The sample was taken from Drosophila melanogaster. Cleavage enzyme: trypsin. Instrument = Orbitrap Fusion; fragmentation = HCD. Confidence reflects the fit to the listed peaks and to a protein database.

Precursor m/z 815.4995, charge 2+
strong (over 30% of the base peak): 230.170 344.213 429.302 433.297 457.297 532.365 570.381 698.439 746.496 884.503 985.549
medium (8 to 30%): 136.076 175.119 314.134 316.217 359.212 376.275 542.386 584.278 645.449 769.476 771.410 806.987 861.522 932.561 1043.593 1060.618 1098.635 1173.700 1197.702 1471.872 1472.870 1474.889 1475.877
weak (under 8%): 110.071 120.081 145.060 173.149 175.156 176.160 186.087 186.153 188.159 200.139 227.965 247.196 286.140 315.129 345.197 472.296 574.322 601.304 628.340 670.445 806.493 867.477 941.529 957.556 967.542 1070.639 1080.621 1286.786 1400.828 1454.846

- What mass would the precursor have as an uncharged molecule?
  It comes to 1628.984 Da, via (m/z − 1.00728) × 2.

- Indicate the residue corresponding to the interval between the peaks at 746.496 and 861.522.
  The step is 115.026; aspartate (D) has residue mass 115.027 and matches it.

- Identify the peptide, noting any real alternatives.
    (tmt)-NLIQADTIVGK(tmt): 99%

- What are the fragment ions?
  {"376.275": "y1", "433.297": "y2", "532.365": "y3", "645.449": "y4", "746.496": "y5", "861.522": "y6", "932.561": "y7", "1060.618": "y8", "1173.700": "y9", "1286.786": "y10", "344.213": "b1", "457.297": "b2", "570.381": "b3", "698.439": "b4", "769.476": "b5", "884.503": "b6", "985.549": "b7", "1098.635": "b8", "1197.702": "b9", "1043.593": "y8-NH3", "867.477": "b6-NH3", "967.542": "b7-H2O", "1080.621": "b8-H2O", "316.217": "a1", "429.302": "a2", "542.386": "a3", "670.445": "a4", "957.556": "a7", "1070.639": "a8", "806.493": "precursor-H2O^2+", "806.987": "precursor-NH3^2+", "315.129": "int(QAD)", "230.170": "whole tag"}

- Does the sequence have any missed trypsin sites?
  The peptide contains none.

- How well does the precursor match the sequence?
  Theoretical m/z = 815.5006, thus error = -1.4 ppm.

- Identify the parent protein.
  Dolichyl-diphosphooligosaccharide--protein glycosyltransferase 48 kDa subunit (Ost48, Q24319), residues 158 to 168.